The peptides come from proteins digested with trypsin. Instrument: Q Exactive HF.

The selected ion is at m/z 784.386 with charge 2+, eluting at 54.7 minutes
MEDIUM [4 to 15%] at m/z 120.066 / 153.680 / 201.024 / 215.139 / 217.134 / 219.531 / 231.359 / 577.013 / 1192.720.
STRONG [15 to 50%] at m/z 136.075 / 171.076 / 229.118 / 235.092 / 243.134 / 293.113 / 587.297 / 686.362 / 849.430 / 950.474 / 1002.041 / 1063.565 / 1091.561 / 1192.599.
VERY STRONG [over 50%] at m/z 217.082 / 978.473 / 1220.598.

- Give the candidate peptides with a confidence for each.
  RPFGEVYELEIDT
Confidence: near certain

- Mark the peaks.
  120.066 → y1+
235.092 → y2+
587.297 → b5+
686.362 → b6+
849.430 → b7+
978.473 → b8+
1091.561 → b9+
1220.598 → b10+
217.082 → y2-H2O+
950.474 → a8+
1063.565 → a9+
1192.599 → a10+
215.139 → internal EL-CO
229.118 → internal EV
243.134 → internal EL
293.113 → internal YE
136.075 → imm Y

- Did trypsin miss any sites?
  Zero.